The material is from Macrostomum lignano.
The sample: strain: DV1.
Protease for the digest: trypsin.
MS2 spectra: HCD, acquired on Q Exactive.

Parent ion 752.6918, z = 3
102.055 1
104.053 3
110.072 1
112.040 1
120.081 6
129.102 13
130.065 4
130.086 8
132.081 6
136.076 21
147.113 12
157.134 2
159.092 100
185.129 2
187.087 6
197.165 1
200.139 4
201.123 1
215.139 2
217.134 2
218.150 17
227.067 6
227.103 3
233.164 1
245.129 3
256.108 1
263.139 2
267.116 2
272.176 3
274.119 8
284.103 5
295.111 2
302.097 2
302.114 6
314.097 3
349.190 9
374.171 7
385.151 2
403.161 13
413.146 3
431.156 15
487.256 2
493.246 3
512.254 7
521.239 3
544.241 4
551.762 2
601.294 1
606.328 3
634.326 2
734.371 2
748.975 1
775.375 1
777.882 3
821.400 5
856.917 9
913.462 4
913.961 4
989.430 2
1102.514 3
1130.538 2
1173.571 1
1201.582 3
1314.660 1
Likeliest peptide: [Acetyl]-SDWLASSGVSNRDDLVYMAK
Assignment confidence: strong, 90%
Modifications: acetylation on the N-terminus
Formula: C97H150N26O34S
Error: +0.3 ppm
Cleavages seen: 9 of 19
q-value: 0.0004
Explained peaks:
102.055 1 a1
104.053 3 M immonium
110.072 1 n/a
112.040 1 n/a
120.081 6 n/a
129.102 13 y1-H2O
130.065 4 n/a
130.086 8 y1-NH3
132.081 6 n/a
136.076 21 Y immonium
147.113 12 y1
157.134 2 internal-LA-CO
159.092 100 W immonium
185.129 2 internal-LA
187.087 6 n/a
197.165 1 n/a
200.139 4 y2-H2O
201.123 1 y2-NH3
215.139 2 n/a
217.134 2 n/a
218.150 17 y2
227.067 6 b2-H2O
227.103 3 n/a
233.164 1 n/a
245.129 3 n/a
256.108 1 n/a
263.139 2 internal-VY
267.116 2 internal-YM-CO
272.176 3 n/a
274.119 8 internal-DW-CO
284.103 5 n/a
295.111 2 internal-YM
302.097 2 n/a
302.114 6 internal-DW
314.097 3 n/a
349.190 9 y3
374.171 7 n/a
385.151 2 n/a
403.161 13 a3
413.146 3 b3-H2O
431.156 15 b3
487.256 2 n/a
493.246 3 n/a
512.254 7 y4
521.239 3 n/a
544.241 4 b4
551.762 2 n/a
601.294 1 n/a
606.328 3 n/a
634.326 2 n/a
734.371 2 y13^2
748.975 1 n/a
775.375 1 n/a
777.882 3 y14^2
821.400 5 y15^2
856.917 9 y16^2
913.462 4 y17^2
913.961 4 y17^2 isotope
989.430 2 n/a
1102.514 3 n/a
1130.538 2 n/a
1173.571 1 n/a
1201.582 3 n/a
1314.660 1 n/a